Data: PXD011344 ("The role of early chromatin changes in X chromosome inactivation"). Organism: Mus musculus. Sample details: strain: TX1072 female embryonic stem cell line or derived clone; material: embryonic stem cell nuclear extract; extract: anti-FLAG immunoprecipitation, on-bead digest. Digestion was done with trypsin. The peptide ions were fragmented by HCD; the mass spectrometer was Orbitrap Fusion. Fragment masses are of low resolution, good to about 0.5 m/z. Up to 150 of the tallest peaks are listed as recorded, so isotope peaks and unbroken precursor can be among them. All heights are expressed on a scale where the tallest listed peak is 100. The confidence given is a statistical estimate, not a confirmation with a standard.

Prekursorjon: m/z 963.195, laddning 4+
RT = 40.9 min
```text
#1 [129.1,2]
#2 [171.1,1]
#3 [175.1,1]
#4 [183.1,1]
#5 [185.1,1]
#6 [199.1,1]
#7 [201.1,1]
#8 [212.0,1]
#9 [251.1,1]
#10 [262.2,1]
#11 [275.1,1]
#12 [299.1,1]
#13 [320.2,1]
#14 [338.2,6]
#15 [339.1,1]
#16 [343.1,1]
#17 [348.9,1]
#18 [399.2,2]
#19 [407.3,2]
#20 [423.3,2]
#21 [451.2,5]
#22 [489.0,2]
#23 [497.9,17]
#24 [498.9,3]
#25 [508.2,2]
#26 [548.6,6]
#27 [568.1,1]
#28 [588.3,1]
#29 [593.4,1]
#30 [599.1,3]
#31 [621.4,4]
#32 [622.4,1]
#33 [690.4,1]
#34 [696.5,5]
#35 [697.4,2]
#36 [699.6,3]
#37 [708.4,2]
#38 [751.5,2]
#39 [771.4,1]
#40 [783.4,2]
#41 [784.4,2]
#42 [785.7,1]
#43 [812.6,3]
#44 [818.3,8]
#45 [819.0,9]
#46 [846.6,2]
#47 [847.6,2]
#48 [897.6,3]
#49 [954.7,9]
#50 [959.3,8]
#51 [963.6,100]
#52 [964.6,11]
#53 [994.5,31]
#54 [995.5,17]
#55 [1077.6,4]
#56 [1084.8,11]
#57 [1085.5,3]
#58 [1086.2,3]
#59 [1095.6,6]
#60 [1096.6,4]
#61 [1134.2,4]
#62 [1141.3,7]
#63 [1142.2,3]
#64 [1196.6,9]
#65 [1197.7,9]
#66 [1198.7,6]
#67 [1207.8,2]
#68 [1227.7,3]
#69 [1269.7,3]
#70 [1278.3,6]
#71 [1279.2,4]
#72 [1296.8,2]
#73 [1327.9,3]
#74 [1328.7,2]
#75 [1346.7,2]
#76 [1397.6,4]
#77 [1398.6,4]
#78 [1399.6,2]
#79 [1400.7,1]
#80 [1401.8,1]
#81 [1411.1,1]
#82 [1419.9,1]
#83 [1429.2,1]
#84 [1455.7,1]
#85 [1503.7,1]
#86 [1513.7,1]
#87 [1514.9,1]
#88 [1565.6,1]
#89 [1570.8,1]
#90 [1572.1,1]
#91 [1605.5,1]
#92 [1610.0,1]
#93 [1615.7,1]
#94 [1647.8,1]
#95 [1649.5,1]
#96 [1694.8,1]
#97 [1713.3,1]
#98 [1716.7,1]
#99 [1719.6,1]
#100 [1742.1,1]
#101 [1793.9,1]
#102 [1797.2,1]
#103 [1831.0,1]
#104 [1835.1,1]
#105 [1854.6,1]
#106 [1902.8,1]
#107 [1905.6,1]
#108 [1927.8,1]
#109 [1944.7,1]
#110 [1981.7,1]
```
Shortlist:
1. AEHLGLSGADSDEDPAKSASGGDLNGCVTTPNSPSLHSR | confident, 99%
Modified residues: none
Calculated monoisotopic mass: 3848.7508 Da
Bonds covered: 21 of 38
Protein: Protein cordon-bleu (Cobl, Q5NBX1)
Taxon: Mus musculus
Measured neutral mass: 3848.751 Da
Order not shown by the fragments: A1-E2, G8-D14, P15-K17, S18-D23, G26-C27, P34-L36
Peak identities: y1 at 175.1 | b2-H2O at 183.1 | b2 at 201.1 | y2 at 262.2 | b3-H2O at 320.2 | b3 at 338.2 | y6++ at 348.9 | y3 at 399.2 | a4 at 423.3 | b4 at 451.2 | y9++ at 497.9 | b5 at 508.2 | y10++ at 548.6 | a6 at 593.4 | y11++ at 599.1 | b6 at 621.4 | b6 13C at 622.4 | b7-H2O at 690.4 | y6 at 696.5 | y6 13C at 697.4 | b14++ at 699.6 | b7 at 708.4 | y7 at 783.4 | b17++ at 847.6 | y8 at 897.6 | y9 at 994.5 | y9 13C at 995.5 | b23++ at 1084.8 | y10 at 1095.6 | y10 13C at 1096.6 | b24++ at 1141.3 | y11 at 1196.6 | b27++ at 1278.3 | b28++ at 1327.9 | b14 at 1397.6 | b30-H2O++ at 1419.9 | y14 at 1455.7